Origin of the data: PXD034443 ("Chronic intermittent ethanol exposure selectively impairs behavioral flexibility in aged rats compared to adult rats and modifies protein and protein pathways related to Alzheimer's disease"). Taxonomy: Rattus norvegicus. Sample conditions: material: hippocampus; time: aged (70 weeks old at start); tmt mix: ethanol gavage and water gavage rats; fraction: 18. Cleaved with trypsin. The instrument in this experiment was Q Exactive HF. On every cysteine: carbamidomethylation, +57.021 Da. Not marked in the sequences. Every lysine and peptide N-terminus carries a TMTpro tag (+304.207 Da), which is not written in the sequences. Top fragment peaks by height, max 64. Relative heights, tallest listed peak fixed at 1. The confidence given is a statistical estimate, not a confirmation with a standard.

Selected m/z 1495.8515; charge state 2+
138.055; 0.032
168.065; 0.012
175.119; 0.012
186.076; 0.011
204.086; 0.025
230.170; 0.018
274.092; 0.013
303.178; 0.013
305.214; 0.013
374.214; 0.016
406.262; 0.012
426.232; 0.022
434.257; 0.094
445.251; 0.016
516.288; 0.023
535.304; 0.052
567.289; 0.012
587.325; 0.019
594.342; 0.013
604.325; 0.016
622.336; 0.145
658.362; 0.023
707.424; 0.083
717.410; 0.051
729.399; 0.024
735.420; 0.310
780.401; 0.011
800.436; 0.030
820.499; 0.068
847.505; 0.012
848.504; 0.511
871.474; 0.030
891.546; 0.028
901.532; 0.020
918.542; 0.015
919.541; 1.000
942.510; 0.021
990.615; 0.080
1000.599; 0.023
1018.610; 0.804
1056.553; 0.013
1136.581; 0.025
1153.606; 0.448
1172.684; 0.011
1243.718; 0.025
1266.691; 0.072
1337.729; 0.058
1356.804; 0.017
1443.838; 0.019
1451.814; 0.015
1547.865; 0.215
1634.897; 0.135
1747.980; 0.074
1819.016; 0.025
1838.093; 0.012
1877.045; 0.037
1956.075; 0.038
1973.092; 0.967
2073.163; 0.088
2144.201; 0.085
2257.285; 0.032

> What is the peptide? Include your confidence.
ETSLLAVPGALSPLAIPNAAAAAAAAAAGR, 0.99

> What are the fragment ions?
y1: 175.119
y3: 303.178
tag ion: 305.214
y4: 374.214
a1: 406.262
int PGALS: 426.232
b1: 434.257
y5: 445.251
y6: 516.288
b2: 535.304
y7: 587.325
a3: 594.342
b3-H2O: 604.325
b3: 622.336
y8: 658.362
a4: 707.424
b4-H2O: 717.410
y9: 729.399
b4: 735.420
y10: 800.436
b5: 848.504
y11: 871.474
a6: 891.546
b6-H2O: 901.532
b6: 919.541
y12: 942.510
a7: 990.615
b7-H2O: 1000.599
b7: 1018.610
y13: 1056.553
y14-NH3: 1136.581
y14: 1153.606
b9: 1172.684
b10: 1243.718
y15: 1266.691
y16: 1337.729
b11: 1356.804
b12: 1443.838
y18: 1547.865
y19: 1634.897
y20: 1747.980
y21: 1819.016
b16: 1838.093
y23-NH3: 1956.075
y23: 1973.092